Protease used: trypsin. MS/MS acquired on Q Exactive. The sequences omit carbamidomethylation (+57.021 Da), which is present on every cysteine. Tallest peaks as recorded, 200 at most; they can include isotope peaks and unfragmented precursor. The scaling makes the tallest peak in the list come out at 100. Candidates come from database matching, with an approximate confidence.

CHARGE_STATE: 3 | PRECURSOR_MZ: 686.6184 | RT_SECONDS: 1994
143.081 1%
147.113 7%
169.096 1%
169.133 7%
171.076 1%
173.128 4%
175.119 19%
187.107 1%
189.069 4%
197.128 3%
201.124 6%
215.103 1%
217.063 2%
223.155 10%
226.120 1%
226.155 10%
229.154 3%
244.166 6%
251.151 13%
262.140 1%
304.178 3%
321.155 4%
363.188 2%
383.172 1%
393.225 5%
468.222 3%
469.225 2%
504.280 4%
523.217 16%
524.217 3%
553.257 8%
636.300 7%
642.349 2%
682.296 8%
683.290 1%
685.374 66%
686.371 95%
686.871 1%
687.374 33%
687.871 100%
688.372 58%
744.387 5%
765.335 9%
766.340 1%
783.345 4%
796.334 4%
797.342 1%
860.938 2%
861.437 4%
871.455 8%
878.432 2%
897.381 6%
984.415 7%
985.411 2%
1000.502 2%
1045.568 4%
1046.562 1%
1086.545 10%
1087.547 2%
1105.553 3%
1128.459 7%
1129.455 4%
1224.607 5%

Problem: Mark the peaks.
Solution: 147.113 -> y1 | 262.140 -> y2 | 363.188 -> y3 | 523.217 -> y4 | 636.300 -> y5 | 796.334 -> y6 | 897.381 -> y7 | 984.415 -> y8 | 1128.459 -> y10 | 251.151 -> b2 | 393.225 -> b4 | 553.257 -> b5 | 682.296 -> b6 | 783.345 -> b7 | 304.178 -> b3-18 | 765.335 -> b7-18 | 383.172 -> b7-18^2 | 223.155 -> a2 | 143.081 -> int AA | 524.217 -> y4 M+1 | 766.340 -> b7-18 M+1 | 797.342 -> y6 M+1 | 985.411 -> y8 M+1 | 1129.455 -> y10 M+1

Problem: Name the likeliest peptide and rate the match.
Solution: HLAACETM[Oxidation]GSSTCICTDK
Estimated confidence: 99%
Other possibilities: none in contention

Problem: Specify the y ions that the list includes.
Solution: y1, y2, y3, y4, y5, y6, y7, y8 and y10.